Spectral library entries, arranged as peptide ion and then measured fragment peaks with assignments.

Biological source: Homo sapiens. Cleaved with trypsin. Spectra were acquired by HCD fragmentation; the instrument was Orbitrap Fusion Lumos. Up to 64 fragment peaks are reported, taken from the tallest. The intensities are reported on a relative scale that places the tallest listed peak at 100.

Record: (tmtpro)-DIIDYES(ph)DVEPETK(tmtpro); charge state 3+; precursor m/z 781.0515
136.075 21.74 [immonium Y]
178.396 14.90
185.091 4.55
199.107 16.09 [int EP-CO]
209.091 4.42 [int EP-H2O]
213.086 3.53
227.102 19.32 [int EP]
229.117 3.73 [int ID]
230.169 6.16
256.128 3.69
293.112 4.50 [int YE]
296.087 8.00
305.214 7.98 [intact tag]
314.097 7.35
328.149 4.59 [int PET]
362.134 3.67
367.160 5.49
380.729 12.74 [y(4)-H2O(2+)]
388.288 5.51
389.734 40.50 [y(4)(2+)]
420.241 16.11 [b(1)]
451.319 53.37 [y(1)]
477.161 11.09
533.325 22.99 [b(2)]
551.364 4.16
552.367 62.01 [y(2)]
583.305 4.43
592.188 5.68
596.295 5.26
603.254 4.46
610.293 4.33
618.414 3.52 [a(3)]
619.298 19.27
645.829 4.54
646.409 42.85 [b(3)]
654.835 8.84
663.399 7.87 [y(3)-H2O]
681.409 26.12 [y(3)]
692.425 4.64
710.436 6.82
731.922 3.65
734.865 5.26
748.451 9.92
760.441 6.38
761.435 85.55 [b(4)]
777.460 6.70
778.462 100.00 [y(4)]
820.419 3.51
877.931 5.16
889.493 11.11 [y(5)-H2O]
896.503 4.58 [a(5)]
907.503 16.03 [y(5)]
924.498 37.08 [b(5)]
976.471 3.71
1017.991 4.33
1053.541 12.65 [b(6)]
1122.562 5.91 [b(7)-H3PO4]
1237.589 28.05 [b(8)-H3PO4]
1308.663 4.40
1335.566 7.89 [b(8)]
1336.656 9.84 [b(9)-H3PO4]
1437.704 4.62
1465.699 23.35 [b(10)-H3PO4]
1563.678 3.91 [b(10)]
Confidence in the match: secure, 99%

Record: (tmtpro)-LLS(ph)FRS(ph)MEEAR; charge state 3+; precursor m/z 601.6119
112.087 1.88 [immonium R-NH3]
158.092 3.13 [y(1)-NH3]
175.119 9.13 [y(1)]
178.399 1.81
246.156 29.88 [y(2)]
305.214 2.15 [intact tag]
350.737 1.68
360.242 4.11
375.198 5.12 [y(3)]
418.298 7.39 [b(1)]
451.319 4.86
452.290 5.39 [b(5)-H3PO4(2+)]
486.801 4.08
504.239 6.79 [y(4)]
530.290 3.64
530.623 7.32
531.382 2.50 [b(2)]
535.788 1.79 [b(6)-H3PO4(2+)]
536.294 54.10
536.628 100.00
538.351 4.35
542.297 36.94
542.631 60.01
552.320 2.46
553.227 2.38 [y(8)(2+)]
562.949 4.49
563.283 6.42
568.952 32.96 [parent-H3PO4(3+)]
569.287 75.24
575.290 3.04
616.842 2.48
635.280 5.42 [y(5)]
665.830 2.73 [b(8)-H3PO4(2+)]
667.364 2.45
681.362 8.81
681.864 10.18
690.367 5.47
704.301 7.81 [y(6)-H3PO4]
714.861 2.47
715.359 3.06
716.864 3.00
717.374 3.48
723.369 9.13
723.869 17.43
725.876 11.32
726.378 16.27
726.878 17.27
728.460 2.80
729.445 3.09
730.351 5.75 [b(9)-H3PO4(2+)]
730.852 6.70 [b(9)-H3PO4(2+)+i]
732.374 3.34
732.874 5.56
734.882 4.92
735.383 5.45
735.883 6.21
740.875 1.80
766.366 2.09
772.357 1.91
772.857 4.34
774.865 3.43
775.367 4.37
1172.548 1.63
1173.550 1.81
Confidence in the match: secure, 99%

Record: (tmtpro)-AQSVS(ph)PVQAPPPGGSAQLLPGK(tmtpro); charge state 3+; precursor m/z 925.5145
178.395 4.94
195.112 4.25 [int PP]
226.118 3.99
230.169 4.12
266.149 4.87 [int APP]
303.200 4.34 [y(3)(2+)]
337.186 5.40
376.251 5.42 [b(1)]
414.748 6.51
451.319 19.17 [y(1)]
451.802 4.58
464.282 6.29
493.239 3.55 [int PPPGGS]
504.309 8.88 [b(2)]
508.341 7.66 [y(2)]
542.309 7.11
564.276 3.63
564.403 5.94
577.827 3.89
581.302 4.07
591.341 6.98 [b(3)]
595.282 4.45
605.393 100.00 [y(3)]
619.892 18.31
665.397 3.43
665.852 5.02
666.353 5.72
672.399 3.34 [b(4)-H2O]
677.487 5.07
690.410 11.54 [b(4)]
692.335 11.50
708.366 5.04
713.422 20.72 [y(12)(2+)]
713.923 32.37 [y(12)(2+)+i]
718.477 17.00 [y(4)]
759.430 31.76 [b(5)-H3PO4]
761.948 29.39 [y(13)(2+)]
762.449 51.03 [y(13)(2+)+i]
777.427 5.70
805.419 12.39
821.449 6.07
831.562 4.99 [y(5)]
890.507 3.47
891.509 4.55
901.225 3.60
901.476 20.96
902.597 12.20
918.502 11.30
955.551 6.24 [b(7)-H3PO4]
1053.528 7.87 [b(7)]
1083.610 16.91 [b(8)-H3PO4]
1147.922 3.54
1154.647 27.51 [b(9)-H3PO4]
1181.586 12.76 [b(8)]
1226.512 4.63
1252.624 19.46 [b(9)]
1324.488 6.26
1328.783 5.69 [y(11)]
1329.786 6.27 [y(11)+i]
1422.465 4.10
1425.835 5.24 [y(12)]
1426.839 6.21 [y(12)+i]
1522.889 3.80 [y(13)]
1523.891 7.43
Confidence in the match: probable, 90%

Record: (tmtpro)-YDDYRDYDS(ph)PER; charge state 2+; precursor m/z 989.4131
149.494 1.18
149.500 1.50
175.118 7.16 [y(1)]
178.397 4.04
230.169 2.25
305.214 2.21 [intact tag]
401.213 11.57 [y(3)]
451.319 1.24
468.278 1.21 [b(1)]
470.234 11.93 [y(4)-H3PO4]
488.245 6.48
568.211 1.90 [y(4)]
583.304 4.40 [b(2)]
591.761 4.80 [y(9)-H3PO4(2+)]
600.765 1.53
649.275 2.02 [y(10)-H3PO4(2+)]
666.360 1.32
698.330 9.11 [b(3)]
705.809 3.78 [b(8)(2+)]
713.287 2.80
740.321 1.59 [b(9)-H3PO4(2+)]
748.324 6.20 [y(6)-H3PO4]
766.334 1.74
828.313 1.27
853.367 1.48 [b(11)-H3PO4(2+)]
862.371 5.62
863.350 1.99 [y(7)-H3PO4]
891.465 5.80
910.406 7.58
919.411 12.20
922.903 2.19
926.426 3.51
931.418 12.61
931.909 20.18
939.975 4.60
940.422 100.00 [parent-H3PO4(2+)]
948.981 1.68
949.427 12.32
1017.493 2.18 [b(5)]
1026.415 1.70
1034.517 1.15
1060.534 1.60
1132.520 6.55 [b(6)]
1140.491 2.65
1165.488 1.47
1182.514 5.61 [y(9)-H3PO4]
1280.505 2.06
1297.540 2.34 [y(10)-H3PO4]
1312.607 1.51
1392.599 4.35 [b(8)-H2O]
1395.537 1.29
1410.610 16.48 [b(8)]
1479.631 6.62 [b(9)-H3PO4]
1677.703 1.72
1682.698 1.38
1701.677 1.71
1705.717 3.52 [b(11)-H3PO4]
1717.812 1.13
1718.807 1.93
1719.695 1.16
1722.809 1.08
1723.726 1.18
1723.826 1.30
1740.762 1.52
Confidence in the match: secure, 99%

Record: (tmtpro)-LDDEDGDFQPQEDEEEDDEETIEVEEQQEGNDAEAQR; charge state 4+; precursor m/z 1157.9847
120.081 30.40 [immonium F]
175.119 12.72 [y(1)]
178.397 8.64
226.118 13.49 [int QP]
229.118 3.48 [int EV]
240.097 4.39 [int QE-H2O]
241.081 6.33 [int EE-H2O]
245.076 4.76 [int DE]
258.108 5.11 [int QE]
259.092 6.72 [int EE]
276.134 8.11 [int FQ]
288.082 5.20 [int DGD]
303.177 8.03 [y(2)]
355.161 12.48 [int PQE]
360.103 4.61 [int DDE]
369.140 4.72
374.214 26.49 [y(3)]
418.299 10.24 [b(1)]
470.188 11.52 [int PQED]
503.257 10.68 [y(4)]
533.325 12.15 [b(2)]
574.294 21.97 [y(5)]
599.230 7.62 [int PQEDE]
648.352 18.82 [b(3)]
689.320 10.91 [y(6)]
714.749 3.89
728.273 8.58 [int PQEDEE]
777.394 17.80 [b(4)]
803.363 7.30 [y(7)]
857.315 7.90
860.384 42.77 [y(8)]
892.421 22.96 [b(5)]
949.442 7.66 [b(6)]
971.416 3.92 [y(9)-H2O]
972.340 8.37
989.426 32.81 [y(9)]
1046.458 8.81 [b(7)-H2O]
1063.466 6.29
1064.469 100.00 [b(7)]
1087.367 10.83
1100.460 9.26 [y(10)-NH3]
1117.484 21.62 [y(10)]
1183.543 6.05 [a(8)]
1211.537 34.18 [b(8)]
1216.410 8.02
1228.552 8.66
1245.543 14.11 [y(11)]
1311.600 13.67 [a(9)]
1321.584 6.58 [b(9)-H2O]
1338.592 5.66
1339.594 87.79 [b(9)]
1345.452 7.74
1357.566 3.81 [y(12)-NH3]
1374.585 15.44 [y(12)]
1428.489 11.72
1446.500 6.75
1486.605 4.90 [y(13)-NH3]
1503.627 23.95 [y(13)]
1541.571 3.88
1602.695 12.51 [y(14)]
1645.658 3.47 [y(28)(2+)]
1688.624 3.79
1713.725 4.10 [y(15)-H2O]
1731.737 14.61 [y(15)]
Confidence in the match: secure, 99%